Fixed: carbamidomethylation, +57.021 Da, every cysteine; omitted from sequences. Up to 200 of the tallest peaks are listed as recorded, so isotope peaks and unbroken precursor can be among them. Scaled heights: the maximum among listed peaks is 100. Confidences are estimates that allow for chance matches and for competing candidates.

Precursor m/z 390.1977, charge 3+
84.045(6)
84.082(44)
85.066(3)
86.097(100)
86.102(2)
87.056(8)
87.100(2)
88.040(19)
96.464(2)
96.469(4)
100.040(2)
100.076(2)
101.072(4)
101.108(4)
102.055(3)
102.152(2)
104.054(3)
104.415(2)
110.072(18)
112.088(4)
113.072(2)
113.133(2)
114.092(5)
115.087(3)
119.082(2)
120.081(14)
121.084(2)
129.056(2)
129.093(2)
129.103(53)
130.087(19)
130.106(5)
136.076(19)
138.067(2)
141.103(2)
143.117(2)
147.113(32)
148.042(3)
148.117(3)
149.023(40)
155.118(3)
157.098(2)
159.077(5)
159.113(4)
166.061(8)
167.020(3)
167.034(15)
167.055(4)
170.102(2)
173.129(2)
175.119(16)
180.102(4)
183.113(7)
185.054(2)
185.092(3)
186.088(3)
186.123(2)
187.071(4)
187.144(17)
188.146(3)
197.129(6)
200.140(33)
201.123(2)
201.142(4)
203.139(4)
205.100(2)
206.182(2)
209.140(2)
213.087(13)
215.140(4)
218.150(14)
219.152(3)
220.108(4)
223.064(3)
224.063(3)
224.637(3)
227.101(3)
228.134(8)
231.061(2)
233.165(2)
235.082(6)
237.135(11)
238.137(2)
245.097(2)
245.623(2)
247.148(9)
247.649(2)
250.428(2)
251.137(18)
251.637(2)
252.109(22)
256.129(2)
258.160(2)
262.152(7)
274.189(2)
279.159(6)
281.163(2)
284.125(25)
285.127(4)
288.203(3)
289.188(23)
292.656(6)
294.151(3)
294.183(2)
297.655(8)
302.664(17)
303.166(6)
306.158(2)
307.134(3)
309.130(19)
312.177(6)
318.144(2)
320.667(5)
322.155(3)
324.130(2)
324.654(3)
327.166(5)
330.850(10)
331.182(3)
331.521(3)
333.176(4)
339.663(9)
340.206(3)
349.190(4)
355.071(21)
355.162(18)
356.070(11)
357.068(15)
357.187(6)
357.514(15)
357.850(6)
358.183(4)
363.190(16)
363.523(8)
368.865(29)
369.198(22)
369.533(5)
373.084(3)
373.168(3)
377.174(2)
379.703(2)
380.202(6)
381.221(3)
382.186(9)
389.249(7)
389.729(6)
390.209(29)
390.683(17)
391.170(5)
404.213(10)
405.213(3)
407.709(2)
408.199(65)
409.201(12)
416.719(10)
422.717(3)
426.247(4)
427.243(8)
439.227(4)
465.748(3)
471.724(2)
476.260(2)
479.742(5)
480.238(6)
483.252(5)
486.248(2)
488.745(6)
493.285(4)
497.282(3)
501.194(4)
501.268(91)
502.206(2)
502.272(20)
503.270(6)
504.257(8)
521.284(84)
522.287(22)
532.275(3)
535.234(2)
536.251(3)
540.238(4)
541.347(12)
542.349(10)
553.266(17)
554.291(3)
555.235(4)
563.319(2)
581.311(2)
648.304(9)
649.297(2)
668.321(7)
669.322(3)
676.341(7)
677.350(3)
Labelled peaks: Imm-K-NH3 = 84.082, Imm-L/I = 86.097, a1 = 87.056, Imm-L/I isotope = 87.100, Imm-D = 88.040, Imm-K = 101.108, Imm-M = 104.054, Imm-H = 110.072, y1-H2O = 129.103, y1-NH3 = 130.087, y1-H2O isotope = 130.106, y1 = 147.113, y1 isotope = 148.117, int(GV) = 157.098, int(DA-CO) = 159.077, int(PD-CO) = 185.092, int(DA) = 187.071, y2-H2O = 200.140, y2-NH3 = 201.123, y2-H2O isotope = 201.142, int(PD) = 213.087, y2 = 218.150, y2 isotope = 219.152, b2-NH3 = 235.082, int(M(+15.99)P) = 245.097, y5++ = 251.137, y5++ isotope = 251.637, b2 = 252.109, int(PDA) = 284.125, int(PDA) isotope = 285.127, y3 = 289.188, y6-CH4SO++ = 292.656, b3 = 309.130, y6++ = 324.654, int(PDAA) = 355.162, int(IM(+15.99)P) = 358.183, prec-CH4SO+++ = 368.865, prec-CH4SO+++ isotope = 369.198, prec-CH4SO+++ 2nd isotope = 369.533, a4 = 380.202, y4 = 404.213, y4 isotope = 405.213, b4 = 408.199, b4 isotope = 409.201, y5-H2O = 483.252, a5 = 493.285, y5 = 501.268, y5 isotope = 502.272, y5 2nd isotope = 503.270, b5-NH3 = 504.257, b5 = 521.284, b5 isotope = 522.287, y6 = 648.304, b6 = 668.321, b6 isotope = 669.322
Interpretation: NHGVIM(+15.99)PDAAK (almost certain)
Error: +0.5 ppm | Backbone bonds with an ion: 9 of 10 | Source protein: Probable methylmalonate-semialdehyde/malonate-semialdehyde dehydrogenase [acylating], mitochondrial (WBGene00108100, A0A2A6CZ33) | Residues: 274-284 | Organism: Pristionchus pacificus | Observed mass: 1167.571 Da | Residues the ladder does not order: N1-H2

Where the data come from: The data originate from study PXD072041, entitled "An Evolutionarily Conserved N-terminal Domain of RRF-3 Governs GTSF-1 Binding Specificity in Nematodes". The study's record names Caenorhabditis briggsae and Pristionchus pacificus. The peptides result from digestion with trypsin. Acquisition details: instrument Q Exactive Plus, fragmentation HCD.